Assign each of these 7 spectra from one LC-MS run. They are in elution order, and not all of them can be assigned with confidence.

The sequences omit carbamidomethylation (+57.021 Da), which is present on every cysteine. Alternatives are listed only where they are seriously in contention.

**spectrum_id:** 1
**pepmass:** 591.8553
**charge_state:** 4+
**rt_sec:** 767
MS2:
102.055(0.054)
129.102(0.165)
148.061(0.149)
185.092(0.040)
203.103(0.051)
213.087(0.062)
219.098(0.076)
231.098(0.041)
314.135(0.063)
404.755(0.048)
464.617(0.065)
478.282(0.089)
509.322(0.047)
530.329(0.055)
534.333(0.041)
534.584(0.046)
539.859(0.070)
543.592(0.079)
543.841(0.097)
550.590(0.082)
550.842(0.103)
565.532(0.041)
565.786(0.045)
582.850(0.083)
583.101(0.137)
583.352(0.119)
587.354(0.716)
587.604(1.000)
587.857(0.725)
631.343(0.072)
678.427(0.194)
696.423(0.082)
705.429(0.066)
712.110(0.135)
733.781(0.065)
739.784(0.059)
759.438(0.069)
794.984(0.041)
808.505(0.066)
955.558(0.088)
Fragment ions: 148.06 y1, 219.10 y2, 631.34 y6, 759.44 y7, 955.56 y9, 478.28 y9^2+, 678.43 y20^3+, 712.11 y21^3+, 534.33 y21^4+, 231.10 b2, 705.43 b14^2+, 739.78 b22^3+, 213.09 b2-H2O, 314.14 b3-H2O, 696.42 b14-H2O^2+, 102.06 a1, 203.10 a2, 587.35 parent-H2O^4+, 587.60 parent-NH3^4+, 534.58 y21^4+ M+1, 587.86 parent-NH3^4+ M+1
Rank 1: ETTPAKGKKAAKVVPVKAKNVAE, probability 0.90
Modified residues: none | Protein match: Nucleolin (NCL, P19338) | Taxon: Homo sapiens

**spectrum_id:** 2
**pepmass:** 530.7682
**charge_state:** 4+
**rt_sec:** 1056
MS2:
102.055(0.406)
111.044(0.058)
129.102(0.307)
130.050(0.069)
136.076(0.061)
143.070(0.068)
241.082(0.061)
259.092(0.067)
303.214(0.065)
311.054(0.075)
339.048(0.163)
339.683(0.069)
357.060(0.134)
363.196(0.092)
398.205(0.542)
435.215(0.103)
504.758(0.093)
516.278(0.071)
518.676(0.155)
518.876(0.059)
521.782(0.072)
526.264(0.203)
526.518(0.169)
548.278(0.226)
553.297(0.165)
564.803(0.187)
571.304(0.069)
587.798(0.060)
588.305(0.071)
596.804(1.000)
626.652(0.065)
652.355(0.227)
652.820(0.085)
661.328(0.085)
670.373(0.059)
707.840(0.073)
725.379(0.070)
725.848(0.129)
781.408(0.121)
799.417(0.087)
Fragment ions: 303.21 y2, 339.68 y5^2+, 504.76 y8^2+, 548.28 y9^2+, 596.80 y10^2+, 398.21 y10^3+, 661.33 y11^2+, 725.85 y12^2+, 626.65 y16^3+, 571.30 b5, 670.37 b6, 799.42 b7, 516.28 y9-CH4SO^2+, 564.80 y10-CH4SO^2+, 587.80 y10-H2O^2+, 652.82 y11-NH3^2+, 553.30 b5-H2O, 652.36 b6-H2O, 781.41 b7-H2O, 102.06 a1, 526.26 parent-H2O^4+, 526.52 parent-NH3^4+, 241.08 internal EE-H2O, 259.09 internal EE
Rank 1: ELKEAVEEPSSKDVM[+15.9949]EKR, probability 0.99
Modified residues: oxidation on M15 | Protein match: Chromogranin-A (CHGA, P10645) | Taxon: Homo sapiens

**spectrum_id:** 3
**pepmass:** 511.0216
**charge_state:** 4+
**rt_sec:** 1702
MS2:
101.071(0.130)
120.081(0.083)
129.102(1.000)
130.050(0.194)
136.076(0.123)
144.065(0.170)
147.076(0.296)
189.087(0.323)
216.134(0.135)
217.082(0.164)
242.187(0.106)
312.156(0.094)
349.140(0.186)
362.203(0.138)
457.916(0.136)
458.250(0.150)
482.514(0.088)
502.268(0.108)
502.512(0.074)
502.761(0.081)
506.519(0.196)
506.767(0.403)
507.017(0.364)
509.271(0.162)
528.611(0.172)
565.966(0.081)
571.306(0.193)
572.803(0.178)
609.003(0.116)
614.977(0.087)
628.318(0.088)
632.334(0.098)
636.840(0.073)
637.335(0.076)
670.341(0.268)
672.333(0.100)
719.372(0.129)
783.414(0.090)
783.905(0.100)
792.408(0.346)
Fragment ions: 147.08 y1, 362.20 y3, 509.27 y4, 672.33 y5, 572.80 y9^2+, 636.84 y10^2+, 457.92 y11^3+, 792.41 y13^2+, 528.61 y13^3+, 571.31 y14^3+, 609.00 y15^3+, 217.08 b2, 670.34 b6, 632.33 b16^3+, 130.05 y1-NH3, 628.32 y10-NH3^2+, 783.91 y13-NH3^2+, 312.16 b3-H2O, 189.09 a2, 506.52 parent-H2O^4+, 506.77 parent-NH3^4+, 216.13 internal KS, 242.19 internal IK, 101.07 immonium Q, 120.08 immonium F, 136.08 immonium Y, 458.25 y11^3+ M+1, 507.02 parent-NH3^4+ M+1
Rank 1: DTIKPDVQKSKEYFSKQ, probability 0.99
Modified residues: none | Protein match: Peroxiredoxin-1 (PRDX1, Q06830) | Taxon: Homo sapiens

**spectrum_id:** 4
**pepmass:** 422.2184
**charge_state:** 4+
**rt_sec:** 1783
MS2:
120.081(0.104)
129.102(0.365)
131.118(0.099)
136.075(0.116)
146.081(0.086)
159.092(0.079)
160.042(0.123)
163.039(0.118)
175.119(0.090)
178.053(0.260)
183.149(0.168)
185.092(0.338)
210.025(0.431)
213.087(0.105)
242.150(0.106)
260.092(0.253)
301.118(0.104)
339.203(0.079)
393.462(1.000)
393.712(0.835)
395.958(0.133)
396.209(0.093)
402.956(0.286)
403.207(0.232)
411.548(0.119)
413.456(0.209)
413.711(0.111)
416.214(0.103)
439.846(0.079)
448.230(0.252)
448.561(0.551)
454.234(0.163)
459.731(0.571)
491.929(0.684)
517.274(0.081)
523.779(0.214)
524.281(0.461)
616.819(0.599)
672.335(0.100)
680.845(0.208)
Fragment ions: 175.12 y1, 416.21 y6^2+, 459.73 y7^2+, 523.78 y8^2+, 616.82 y9^2+, 411.55 y9^3+, 680.85 y10^2+, 491.93 y11^3+, 524.28 y12^3+, 393.46 y12^4+, 213.09 b2, 454.23 b4, 672.34 y10-NH3^2+, 185.09 a2, 339.20 internal PLQ, 120.08 immonium F, 159.09 immonium W, 393.71 y12^4+ M+1
Rank 1: DPLQWKSSHFERR, probability 0.99
Modified residues: none | Protein match: Secretogranin-1 (CHGB, P05060) | Taxon: Homo sapiens

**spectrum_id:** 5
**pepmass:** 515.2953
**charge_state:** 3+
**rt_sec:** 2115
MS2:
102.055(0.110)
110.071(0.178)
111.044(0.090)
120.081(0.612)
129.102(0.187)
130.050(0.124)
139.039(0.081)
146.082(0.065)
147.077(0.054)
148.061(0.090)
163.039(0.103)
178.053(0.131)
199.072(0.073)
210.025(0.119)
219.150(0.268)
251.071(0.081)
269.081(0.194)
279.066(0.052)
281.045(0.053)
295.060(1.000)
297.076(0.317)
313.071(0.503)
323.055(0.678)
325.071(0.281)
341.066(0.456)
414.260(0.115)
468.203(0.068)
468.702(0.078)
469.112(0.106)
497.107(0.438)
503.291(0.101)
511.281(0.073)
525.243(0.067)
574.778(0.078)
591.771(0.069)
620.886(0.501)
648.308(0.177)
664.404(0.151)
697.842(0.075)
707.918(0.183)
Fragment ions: 148.06 y1, 620.89 y11^2+, 414.26 y11^3+, 664.40 y12^2+, 707.92 y13^2+, 130.05 b1, 199.07 b2-H2O, 102.06 a1
Rank 1: [+42.0106]-SSSPVNVKKLKVSE, probability 0.90
Modified residues: acetylation on the N-terminus | Protein match: Heterogeneous nuclear ribonucleoprotein U (HNRNPU, Q00839) | Taxon: Homo sapiens

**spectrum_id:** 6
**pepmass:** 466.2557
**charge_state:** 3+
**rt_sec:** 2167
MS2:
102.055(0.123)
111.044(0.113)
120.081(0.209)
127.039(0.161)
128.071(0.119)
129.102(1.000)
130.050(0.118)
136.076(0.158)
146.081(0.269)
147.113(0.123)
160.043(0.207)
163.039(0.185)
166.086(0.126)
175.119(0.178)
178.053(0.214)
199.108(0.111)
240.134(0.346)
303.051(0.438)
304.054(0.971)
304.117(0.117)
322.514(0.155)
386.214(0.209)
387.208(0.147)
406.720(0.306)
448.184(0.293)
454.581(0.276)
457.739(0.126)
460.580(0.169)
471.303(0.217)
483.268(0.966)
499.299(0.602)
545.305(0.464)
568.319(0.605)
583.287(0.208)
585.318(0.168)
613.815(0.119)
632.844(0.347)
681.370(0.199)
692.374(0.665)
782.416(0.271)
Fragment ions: 147.11 y1, 583.29 y4, 406.72 y6^2+, 585.32 b5, 129.10 y1-H2O, 460.58 parent-NH3^3+, 102.06 immonium E, 136.08 immonium Y
Rank 1: KVELDTKSYWK, probability 0.75 / KVEIDTKSYWK, probability 0.15
The I/L forms fit the peaks equally well.

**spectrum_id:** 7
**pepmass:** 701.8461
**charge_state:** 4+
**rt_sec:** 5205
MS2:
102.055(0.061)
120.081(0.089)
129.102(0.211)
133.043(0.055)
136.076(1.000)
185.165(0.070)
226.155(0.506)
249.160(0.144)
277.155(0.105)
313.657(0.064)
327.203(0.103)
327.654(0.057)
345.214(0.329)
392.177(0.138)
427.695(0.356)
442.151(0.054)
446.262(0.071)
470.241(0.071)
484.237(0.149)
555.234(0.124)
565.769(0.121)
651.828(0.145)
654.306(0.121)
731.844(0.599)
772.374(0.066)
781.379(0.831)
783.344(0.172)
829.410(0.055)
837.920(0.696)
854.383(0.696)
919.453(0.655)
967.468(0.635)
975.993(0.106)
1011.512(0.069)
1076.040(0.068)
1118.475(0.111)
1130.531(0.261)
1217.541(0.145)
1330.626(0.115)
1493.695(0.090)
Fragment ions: 345.21 y3, 446.26 y4, 651.83 y11^2+, 731.84 y12^2+, 781.38 y13^2+, 837.92 y14^2+, 919.45 y15^2+, 975.99 y16^2+, 1011.51 y17^2+, 1076.04 y18^2+, 442.15 b4, 555.23 b5, 654.31 b6, 327.65 b6^2+, 783.34 b7, 392.18 b7^2+, 854.38 b8, 427.70 b8^2+, 967.47 b9, 484.24 b9^2+, 1130.53 b10, 565.77 b10^2+, 102.06 y1-H2O, 327.20 y3-H2O, 772.37 y13-H2O^2+, 829.41 y14-NH3^2+, 133.04 a1, 226.16 internal PK, 249.16 internal LY-CO, 277.16 internal LY, 120.08 immonium F, 136.08 immonium Y
Rank 1: CGSHLVEALYLVCGERGFFYTPKT, probability 0.99
Modified residues: only the fixed ones

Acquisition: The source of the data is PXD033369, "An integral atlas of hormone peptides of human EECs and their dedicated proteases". The analysed material came from Homo sapiens. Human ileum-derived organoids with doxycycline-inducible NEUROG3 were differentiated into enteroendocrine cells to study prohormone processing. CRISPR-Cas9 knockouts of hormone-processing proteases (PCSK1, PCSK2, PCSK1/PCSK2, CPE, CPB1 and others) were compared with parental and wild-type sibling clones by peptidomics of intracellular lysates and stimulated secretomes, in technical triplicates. Lysates: urea lysis, methanol/chloroform peptide extraction; supernatants acidified. Reduction/alkylation, Oasis HLB SPE. Nano-LC C18 (Poroshell 50 cm), 95 min gradient, Orbitrap Exploris 480 DDA, stepped HCD. Recorded for this sample: genotype: CPE knockout. The peptides were measured without protease digestion. The experiment used Orbitrap Exploris 480 as its mass spectrometer.